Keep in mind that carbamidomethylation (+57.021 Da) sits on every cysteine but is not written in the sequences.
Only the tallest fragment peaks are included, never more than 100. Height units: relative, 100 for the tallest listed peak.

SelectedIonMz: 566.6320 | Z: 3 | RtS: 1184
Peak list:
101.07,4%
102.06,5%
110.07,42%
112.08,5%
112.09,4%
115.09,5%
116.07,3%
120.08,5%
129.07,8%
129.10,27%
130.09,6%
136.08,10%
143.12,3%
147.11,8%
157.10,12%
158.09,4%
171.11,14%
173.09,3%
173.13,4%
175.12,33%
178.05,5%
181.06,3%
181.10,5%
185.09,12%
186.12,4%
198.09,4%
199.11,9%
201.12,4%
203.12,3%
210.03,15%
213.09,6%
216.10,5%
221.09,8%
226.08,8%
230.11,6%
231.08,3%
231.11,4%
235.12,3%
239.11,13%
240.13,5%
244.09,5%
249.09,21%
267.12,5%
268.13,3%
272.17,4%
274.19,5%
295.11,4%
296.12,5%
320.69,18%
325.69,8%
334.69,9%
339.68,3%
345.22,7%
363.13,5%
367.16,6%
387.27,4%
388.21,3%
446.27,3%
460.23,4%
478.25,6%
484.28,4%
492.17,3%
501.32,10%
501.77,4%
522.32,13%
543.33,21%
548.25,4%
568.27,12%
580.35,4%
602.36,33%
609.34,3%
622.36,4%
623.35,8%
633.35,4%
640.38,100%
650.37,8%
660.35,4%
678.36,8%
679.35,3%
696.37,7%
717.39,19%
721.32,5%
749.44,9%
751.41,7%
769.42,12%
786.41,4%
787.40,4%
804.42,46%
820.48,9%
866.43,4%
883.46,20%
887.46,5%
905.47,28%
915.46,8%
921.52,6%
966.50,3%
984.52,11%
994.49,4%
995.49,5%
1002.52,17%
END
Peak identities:
102.06,imm E
110.07,imm H
112.09,imm R-17
158.09,y1-17
175.12,y1
239.11,b2
274.19,y2
339.68,b6-18^2
387.27,y3
388.21,b7-18^2
478.25,b4-18
501.32,y4
501.77,y9^2
602.36,y5
609.34,b5
678.36,b6-18
696.37,b6
717.39,y6
786.41,y7-18
787.40,y7-18 iso1
804.42,y7
887.46,y8-18
905.47,y8
984.52,y9-18
1002.52,y9
Proposed peptides:
  HTKELSPTSDTNLVR	99%
Monoisotopic mass: 1696.8744 Da; Precursor error: -0.1 ppm; Cleavages seen: 11 of 14; Taxon: Homo sapiens; Order not fixed by the main ion series: H1-T2, K3-L5
Another precursor seems to contribute: M[Oxidation]TNEPPTGLR/2 at m/z 566.28, with b2 249.09, y3 345.22, b3 363.13, y4 446.27, b4 492.17, y5 543.33, y6 640.38, y7 769.42, y8 883.46

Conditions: Taxon: Homo sapiens. Conditions of this sample: material: ejaculated spermatozoa. Protease used: trypsin. Fragmented by HCD.